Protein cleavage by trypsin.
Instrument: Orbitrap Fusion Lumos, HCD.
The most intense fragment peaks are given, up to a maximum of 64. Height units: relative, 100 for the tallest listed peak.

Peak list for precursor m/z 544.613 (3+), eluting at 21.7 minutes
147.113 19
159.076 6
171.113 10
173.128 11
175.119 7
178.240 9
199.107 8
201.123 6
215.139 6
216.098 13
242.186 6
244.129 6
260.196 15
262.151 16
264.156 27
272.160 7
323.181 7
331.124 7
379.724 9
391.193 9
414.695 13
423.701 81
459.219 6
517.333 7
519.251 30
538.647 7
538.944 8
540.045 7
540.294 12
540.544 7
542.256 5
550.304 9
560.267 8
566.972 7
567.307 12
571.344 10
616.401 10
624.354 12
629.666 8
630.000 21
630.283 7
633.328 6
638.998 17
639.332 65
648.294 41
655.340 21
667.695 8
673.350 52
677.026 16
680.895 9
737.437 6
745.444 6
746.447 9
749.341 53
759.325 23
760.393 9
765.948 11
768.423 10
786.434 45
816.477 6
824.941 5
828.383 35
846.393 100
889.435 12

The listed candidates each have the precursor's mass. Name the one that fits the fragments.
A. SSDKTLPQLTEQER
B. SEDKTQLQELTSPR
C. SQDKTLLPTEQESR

C: SQDKTLLPTEQESR. b and y ions matched: 2 for A, 1 for B and 14 for C.

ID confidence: confident
Peak labels:
* 171.113 = PT-CO internal
* 175.119 = y(1)
* 199.107 = PT internal
* 215.139 = TL internal
* 216.098 = b(2)
* 244.129 = DK internal
* 262.151 = y(2)
* 331.124 = b(3)
* 391.193 = y(3)
* 414.695 = y(7)-H2O++
* 423.701 = y(7)++
* 459.219 = b(4)
* 519.251 = y(4)
* 542.256 = b(5)-H2O
* 560.267 = b(5)
* 630.283 = y(5)-H2O
* 648.294 = y(5)
* 655.340 = b(6)-H2O
* 673.350 = b(6)
* 749.341 = y(6)
* 768.423 = b(7)-H2O
* 786.434 = b(7)
* 828.383 = y(7)-H2O
* 846.393 = y(7)
Looks chimeric with: TGLIKGSGTAEVELKK, charge 3, m/z 544.32; its peaks: y(1) 147.113, b(2) 159.076, b(3) 272.160, y(4) 517.333, y(5) 616.401, y(6) 745.444, y(7) 816.477